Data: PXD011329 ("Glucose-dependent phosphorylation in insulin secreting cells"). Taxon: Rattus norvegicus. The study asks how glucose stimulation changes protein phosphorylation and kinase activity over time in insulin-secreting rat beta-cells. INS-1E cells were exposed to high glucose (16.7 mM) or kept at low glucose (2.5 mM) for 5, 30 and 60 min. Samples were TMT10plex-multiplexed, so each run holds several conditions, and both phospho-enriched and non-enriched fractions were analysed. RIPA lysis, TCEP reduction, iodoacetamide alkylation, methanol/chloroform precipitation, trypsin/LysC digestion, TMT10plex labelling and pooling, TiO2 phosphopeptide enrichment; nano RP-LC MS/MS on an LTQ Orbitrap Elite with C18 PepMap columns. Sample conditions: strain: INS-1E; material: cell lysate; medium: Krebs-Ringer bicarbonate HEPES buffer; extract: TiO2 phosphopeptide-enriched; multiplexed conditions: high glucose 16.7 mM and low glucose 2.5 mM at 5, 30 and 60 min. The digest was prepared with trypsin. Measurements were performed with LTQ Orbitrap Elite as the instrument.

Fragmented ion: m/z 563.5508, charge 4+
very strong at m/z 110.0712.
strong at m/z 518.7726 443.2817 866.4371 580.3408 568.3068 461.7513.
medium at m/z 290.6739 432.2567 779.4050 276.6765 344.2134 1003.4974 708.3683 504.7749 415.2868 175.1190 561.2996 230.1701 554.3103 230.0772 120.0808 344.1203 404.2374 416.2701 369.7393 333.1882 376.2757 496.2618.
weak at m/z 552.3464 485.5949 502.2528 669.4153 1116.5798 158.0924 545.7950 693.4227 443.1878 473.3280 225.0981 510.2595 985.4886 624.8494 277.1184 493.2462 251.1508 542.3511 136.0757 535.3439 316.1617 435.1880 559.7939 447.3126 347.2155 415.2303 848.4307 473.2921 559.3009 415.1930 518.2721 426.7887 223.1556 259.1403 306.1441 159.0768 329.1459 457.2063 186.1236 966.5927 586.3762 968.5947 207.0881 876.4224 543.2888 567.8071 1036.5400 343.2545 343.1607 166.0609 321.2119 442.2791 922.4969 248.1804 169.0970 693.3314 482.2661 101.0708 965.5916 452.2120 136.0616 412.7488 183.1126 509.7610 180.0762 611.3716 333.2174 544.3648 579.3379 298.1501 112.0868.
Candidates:
- [TMT6plex]-NVHINDNVLHSAFEVGTR (prob. 0.99)
Modified residues: a TMT 6/10/11-plex tag on the N-terminus
Calculated monoisotopic mass: 2250.1708 Da
Explained intensity: 80%
Cleavages seen: 16 of 17
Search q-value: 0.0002
From protein: GDP-L-fucose synthase (Gfus, G3V762)
Precursor neutral mass: 2250.174 Da
Ions assigned:
y1	175.12
y3	333.19
y4	432.26
y5	561.30
y6	708.37
y7	779.41
y8	866.44
y9	1003.50
y9^2	502.25
y10	1116.58
b1	344.21
b2	443.28
b3	580.34
b3^2	290.67
b4	693.42
b4^2	347.22
b5^2	404.24
b6	922.50
b6^2	461.75
b7	1036.54
b7^2	518.77
b8^2	568.31
b9^2	624.85
y1-NH3	158.09
y2-NH3	259.14
y3-NH3	316.16
y4-NH3	415.23
y5-H2O	543.29
y8-H2O	848.43
y9-H2O	985.49
y9-H2O^2	493.25
b7-NH3^2	510.26
b8-NH3^2	559.79
a2	415.29
a3	552.35
int SA	159.08
int HS-H2O	207.09
int HI-CO	223.16
int HS	225.10
int ND	230.08
int HI	251.15
int FE	277.12
int SAF	306.14
int DNV	329.15
int IND	343.16
int NDN	344.12
int SAFE	435.19
int NDNV	443.19
int INDN	457.21
imm(H)	110.07
imm(R-NH3)	112.09
imm(F)	120.08
tag ion	230.17